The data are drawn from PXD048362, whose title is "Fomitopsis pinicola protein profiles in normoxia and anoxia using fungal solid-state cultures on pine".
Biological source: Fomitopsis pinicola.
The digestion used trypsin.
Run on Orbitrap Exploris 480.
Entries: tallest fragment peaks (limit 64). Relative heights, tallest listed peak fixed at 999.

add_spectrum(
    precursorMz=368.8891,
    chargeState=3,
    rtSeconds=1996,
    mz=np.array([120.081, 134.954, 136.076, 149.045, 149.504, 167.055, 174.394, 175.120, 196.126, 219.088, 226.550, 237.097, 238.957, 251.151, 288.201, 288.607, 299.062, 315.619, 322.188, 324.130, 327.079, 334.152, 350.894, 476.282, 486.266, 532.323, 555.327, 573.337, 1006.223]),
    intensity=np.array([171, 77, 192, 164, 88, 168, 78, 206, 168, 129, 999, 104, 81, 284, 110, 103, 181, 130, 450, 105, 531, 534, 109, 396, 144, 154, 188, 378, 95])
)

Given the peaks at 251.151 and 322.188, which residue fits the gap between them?
The gap amounts to 71.037; the matching residue is alanine (A) at residue mass 71.037.

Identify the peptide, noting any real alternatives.
1) LHAPLPSTLR (secure)

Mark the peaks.
322.188,b3+
476.282,y4+
573.337,y5+
251.151,b2+
175.120,y1+
555.327,y5-H2O+
532.323,b5+
288.201,y2+

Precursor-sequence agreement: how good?
The computed m/z is 368.8890; the error is therefore +0.3 ppm.

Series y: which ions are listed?
y1, y2, y4 and y5.

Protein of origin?
Cytochrome P450 (FOMPIDRAFT_1163803, S8E8C6, Fomitopsis schrenkii), residues 368 to 377.

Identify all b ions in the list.
b2, b3 and b5.